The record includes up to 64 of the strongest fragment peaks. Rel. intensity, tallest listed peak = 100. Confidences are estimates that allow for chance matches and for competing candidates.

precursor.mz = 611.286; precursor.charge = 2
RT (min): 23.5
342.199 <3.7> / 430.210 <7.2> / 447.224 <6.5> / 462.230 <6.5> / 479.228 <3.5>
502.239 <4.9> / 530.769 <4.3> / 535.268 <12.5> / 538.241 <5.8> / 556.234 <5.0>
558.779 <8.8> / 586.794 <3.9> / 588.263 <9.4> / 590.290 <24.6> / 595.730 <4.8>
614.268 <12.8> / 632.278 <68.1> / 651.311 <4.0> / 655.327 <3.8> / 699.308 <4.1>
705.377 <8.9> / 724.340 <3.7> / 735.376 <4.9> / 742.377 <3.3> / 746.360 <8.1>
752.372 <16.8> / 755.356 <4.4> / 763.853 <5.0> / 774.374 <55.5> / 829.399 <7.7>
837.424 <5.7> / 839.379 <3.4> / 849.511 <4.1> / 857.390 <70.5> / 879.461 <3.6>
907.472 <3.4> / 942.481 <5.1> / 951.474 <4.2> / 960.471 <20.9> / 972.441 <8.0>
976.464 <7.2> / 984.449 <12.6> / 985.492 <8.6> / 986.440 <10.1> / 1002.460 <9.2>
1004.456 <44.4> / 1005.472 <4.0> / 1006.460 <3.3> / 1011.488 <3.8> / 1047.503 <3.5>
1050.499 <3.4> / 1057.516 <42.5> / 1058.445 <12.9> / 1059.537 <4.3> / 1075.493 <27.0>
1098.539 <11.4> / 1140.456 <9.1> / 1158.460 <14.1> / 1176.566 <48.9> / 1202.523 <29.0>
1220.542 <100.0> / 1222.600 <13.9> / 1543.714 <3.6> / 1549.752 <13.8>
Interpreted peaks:
590.290 y5
614.268 b5-H2O
632.278 b5
829.399 a7
839.379 b7-H2O
857.390 b7
976.464 a8
986.440 b8-H2O
1004.456 b8
1047.503 a9
1075.493 b9
Proposed sequence: HVMTYPQFAQ (more likely than not)

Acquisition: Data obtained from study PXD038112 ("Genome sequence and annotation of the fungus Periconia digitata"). Organism: Periconia digitata. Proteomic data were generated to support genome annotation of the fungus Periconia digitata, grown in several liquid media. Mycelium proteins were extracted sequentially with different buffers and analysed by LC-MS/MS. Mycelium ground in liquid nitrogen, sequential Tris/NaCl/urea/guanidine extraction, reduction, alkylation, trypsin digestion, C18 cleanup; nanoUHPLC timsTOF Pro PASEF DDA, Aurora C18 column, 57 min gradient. Digestion: trypsin. The measurements were made on timsTOF Pro.